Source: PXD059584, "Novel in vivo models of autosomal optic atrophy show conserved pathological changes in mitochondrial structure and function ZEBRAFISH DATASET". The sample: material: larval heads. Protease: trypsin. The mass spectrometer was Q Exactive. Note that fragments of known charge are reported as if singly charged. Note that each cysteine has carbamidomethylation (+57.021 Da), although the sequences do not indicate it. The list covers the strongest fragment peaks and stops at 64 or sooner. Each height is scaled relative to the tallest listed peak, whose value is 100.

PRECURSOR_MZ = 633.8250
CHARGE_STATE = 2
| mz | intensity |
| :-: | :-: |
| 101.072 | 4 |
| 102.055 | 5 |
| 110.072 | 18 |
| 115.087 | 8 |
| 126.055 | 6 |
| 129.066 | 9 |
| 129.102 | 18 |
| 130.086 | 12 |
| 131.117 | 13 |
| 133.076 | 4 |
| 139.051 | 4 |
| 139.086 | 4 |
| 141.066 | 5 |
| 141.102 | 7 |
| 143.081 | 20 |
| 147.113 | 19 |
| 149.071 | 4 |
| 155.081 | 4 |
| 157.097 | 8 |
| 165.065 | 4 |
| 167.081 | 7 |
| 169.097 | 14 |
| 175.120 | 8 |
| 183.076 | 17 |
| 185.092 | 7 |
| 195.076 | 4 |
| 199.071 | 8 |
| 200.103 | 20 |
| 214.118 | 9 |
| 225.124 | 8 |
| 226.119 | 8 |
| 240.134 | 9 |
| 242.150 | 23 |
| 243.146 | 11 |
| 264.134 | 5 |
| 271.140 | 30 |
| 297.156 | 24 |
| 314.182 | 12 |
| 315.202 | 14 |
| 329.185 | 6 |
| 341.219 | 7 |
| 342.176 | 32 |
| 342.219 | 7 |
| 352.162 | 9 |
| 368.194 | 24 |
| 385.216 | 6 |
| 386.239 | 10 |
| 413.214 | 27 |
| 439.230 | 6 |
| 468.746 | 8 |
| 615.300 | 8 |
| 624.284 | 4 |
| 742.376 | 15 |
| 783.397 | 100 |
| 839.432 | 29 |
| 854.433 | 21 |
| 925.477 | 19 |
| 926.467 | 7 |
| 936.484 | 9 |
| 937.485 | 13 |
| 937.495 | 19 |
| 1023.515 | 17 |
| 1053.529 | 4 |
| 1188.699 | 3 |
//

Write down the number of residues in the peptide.
16 residues in total.

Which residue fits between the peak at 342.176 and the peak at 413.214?
Here the gap is 71.038, a match for alanine (A) with its residue mass of 71.037.

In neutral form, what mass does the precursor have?
First m/z − 1.00728, then × 2: 1265.635 Da.

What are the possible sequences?
AAAGAAAPAGGDAPAK
Match probability: 99%
Other candidates: none

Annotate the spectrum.
101.07 internal-AG-CO, 115.09 a2, 129.07 internal-AG, 129.10 y1-H2O, 130.09 y1-NH3, 141.10 internal-AP-CO, 143.08 b2, 147.11 y1, 169.10 internal-AP, 200.10 internal-AAG, 214.12 b3, 226.12 internal-PAG, 240.13 internal-AAP, 243.15 a4, 271.14 b4, 297.16 internal-APAG, 314.18 a5, 315.20 y3, 342.18 b5, 385.22 a6, 386.24 y4, 413.21 b6, 783.40 y9, 854.43 y10, 925.48 y11, 1053.53 y13

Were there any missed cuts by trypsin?
Zero.

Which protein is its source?
Large ribosomal subunit protein P1 (rplp1, Q6P5K5), residues 73 to 88.

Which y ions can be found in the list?
y1, y3, y4, y9, y10, y11 and y13.

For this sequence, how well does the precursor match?
The calculated m/z is 633.8255, so the error is -0.8 ppm.